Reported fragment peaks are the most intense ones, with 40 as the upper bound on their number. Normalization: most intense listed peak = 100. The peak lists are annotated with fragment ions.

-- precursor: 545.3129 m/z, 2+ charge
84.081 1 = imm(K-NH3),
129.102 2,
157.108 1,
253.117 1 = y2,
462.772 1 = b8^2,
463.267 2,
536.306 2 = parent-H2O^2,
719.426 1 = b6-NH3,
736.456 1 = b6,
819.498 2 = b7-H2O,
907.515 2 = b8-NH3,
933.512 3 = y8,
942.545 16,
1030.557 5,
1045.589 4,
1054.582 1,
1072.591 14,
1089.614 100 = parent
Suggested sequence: RPRPTKTSF (confidence 90%)
Molecular formula: C48H80N16O13
Theoretical neutral mass: 1088.6091 Da
Error: +2.0 ppm
Intensity explained: 72%
Cleavages seen: 4 of 8
From protein: Zinc finger CCCH domain-containing protein 7B (ZC3H7B, Q9UGR2)
Protein positions: 470-478
Order taken from the database: P2-K6

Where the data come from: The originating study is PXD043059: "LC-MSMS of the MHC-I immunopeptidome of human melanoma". This sample is of Homo sapiens origin. Recorded for this sample: extract: MHC class I immunoprecipitated peptides. There was no protease digestion in this experiment. Spectra from orbitrap.